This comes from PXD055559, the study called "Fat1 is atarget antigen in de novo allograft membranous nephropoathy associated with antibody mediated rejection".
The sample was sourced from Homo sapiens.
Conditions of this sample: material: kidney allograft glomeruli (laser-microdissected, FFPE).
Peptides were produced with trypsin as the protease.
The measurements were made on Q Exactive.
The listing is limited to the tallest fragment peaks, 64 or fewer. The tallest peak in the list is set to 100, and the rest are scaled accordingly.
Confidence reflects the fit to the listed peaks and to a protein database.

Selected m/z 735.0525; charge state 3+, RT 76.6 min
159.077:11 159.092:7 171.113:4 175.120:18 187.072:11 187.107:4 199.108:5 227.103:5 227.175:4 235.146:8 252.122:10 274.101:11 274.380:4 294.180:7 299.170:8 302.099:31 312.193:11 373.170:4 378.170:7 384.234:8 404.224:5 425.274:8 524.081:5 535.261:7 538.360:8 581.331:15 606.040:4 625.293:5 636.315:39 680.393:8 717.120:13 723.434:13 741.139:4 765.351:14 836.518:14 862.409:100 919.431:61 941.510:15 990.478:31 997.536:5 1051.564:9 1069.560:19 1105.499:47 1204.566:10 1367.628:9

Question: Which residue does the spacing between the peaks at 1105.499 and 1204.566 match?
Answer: Peak-to-peak difference 99.067; matches valine (V), residue mass 99.068.

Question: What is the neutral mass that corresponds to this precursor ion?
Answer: Multiplying (m/z − 1.00728) by 3 gives a neutral mass of 2202.136 Da.

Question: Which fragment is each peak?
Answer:
mz,ion
175.120,y1 +R
404.224,y3 +TQ
535.261,y4 +M
636.315,y5 +T
765.351,y6 +E
862.409,y7 +P
919.431,y8 +G
990.478,y9 +A
1105.499,y10 +D
1204.566,y11 +V
1367.628,y12 +Y
171.113,b2 +IG
299.170,b3 +Q
723.434,b7
836.518,b8 +L
199.108,internal PT
227.103,internal PE
227.175,internal LL
294.180,internal PTL-H2O
312.193,internal PTL
425.274,internal PTLL
538.360,internal PTLLL

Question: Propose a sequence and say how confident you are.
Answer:
#1 IGQPTLLLYVDAGPETMTQR 0.99
Probable co-eluting peptide: DADVQNFVSFISK (2+), giving b2 187.072, b3 302.099, y5 581.331, y6 680.393, y8 941.510